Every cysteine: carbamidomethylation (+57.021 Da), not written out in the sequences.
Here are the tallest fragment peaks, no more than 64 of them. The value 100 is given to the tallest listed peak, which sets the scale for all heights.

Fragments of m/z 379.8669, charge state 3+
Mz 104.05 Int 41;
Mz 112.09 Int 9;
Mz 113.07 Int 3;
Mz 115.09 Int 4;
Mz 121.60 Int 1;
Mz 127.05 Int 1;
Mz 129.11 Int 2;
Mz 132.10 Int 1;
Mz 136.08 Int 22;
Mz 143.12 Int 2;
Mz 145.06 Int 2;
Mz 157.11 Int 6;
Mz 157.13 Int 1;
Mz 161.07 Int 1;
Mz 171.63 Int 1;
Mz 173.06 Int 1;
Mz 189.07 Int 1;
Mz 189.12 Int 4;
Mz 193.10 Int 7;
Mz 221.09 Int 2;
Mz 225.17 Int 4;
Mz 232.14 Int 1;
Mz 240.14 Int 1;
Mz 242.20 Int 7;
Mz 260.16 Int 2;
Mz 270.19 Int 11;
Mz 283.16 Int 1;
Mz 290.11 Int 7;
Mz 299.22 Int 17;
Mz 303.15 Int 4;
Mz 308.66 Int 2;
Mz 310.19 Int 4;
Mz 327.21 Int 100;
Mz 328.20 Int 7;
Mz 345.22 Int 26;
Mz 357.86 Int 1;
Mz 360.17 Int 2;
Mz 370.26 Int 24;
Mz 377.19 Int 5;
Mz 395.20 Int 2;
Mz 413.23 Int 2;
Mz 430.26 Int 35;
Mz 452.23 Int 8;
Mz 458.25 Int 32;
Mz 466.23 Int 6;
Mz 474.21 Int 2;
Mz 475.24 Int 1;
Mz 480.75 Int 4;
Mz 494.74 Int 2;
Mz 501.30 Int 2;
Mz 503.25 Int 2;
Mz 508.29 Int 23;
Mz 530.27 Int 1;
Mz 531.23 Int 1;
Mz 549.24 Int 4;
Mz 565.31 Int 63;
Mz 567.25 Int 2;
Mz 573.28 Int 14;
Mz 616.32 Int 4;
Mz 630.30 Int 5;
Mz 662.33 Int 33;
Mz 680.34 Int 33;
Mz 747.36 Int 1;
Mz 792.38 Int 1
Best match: RLGMDGYRGI
Confidence: secure, 99%
Modified residues: none | Chemical formula: C48H80N16O14S | Calculated mass: 1136.5761 Da | Precursor error: +2.5 ppm | Matched intensity: 83% | Protein match: Lysozyme C (LYZ, P61626) | Residues: 32-41 | Neutral mass: 1136.579 Da
Assignments: 132.10 y1; 189.12 y2; 345.22 y3; 508.29 y4; 565.31 y5; 283.16 y5^2+; 680.34 y6; 270.19 b2; 327.21 b3; 458.25 b4; 573.28 b5; 630.30 b6; 475.24 b8^2+; 328.20 y3-17; 662.33 y6-18; 310.19 b3-17; 466.23 b8-18^2+; 494.74 b9-18^2+; 129.11 a1; 242.20 a2; 299.22 a3; 430.26 a4; 145.06 int. DG-28; 161.07 int. GM-28; 173.06 int. DG; 189.07 int. GM; 193.10 int. GY-28; 221.09 int. GY; 377.19 int. GYR; 104.05 imm(M); 112.09 imm(R-17); 136.08 imm(Y)

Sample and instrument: The biological source of the sample is Homo sapiens. Sample conditions: material: stimulated saliva; extract: LysC and trypsin digest; method: nano-LC C18 reversed phase, Q Exactive HF, top12 DDA HCD. For these spectra the fragmentation method was HCD.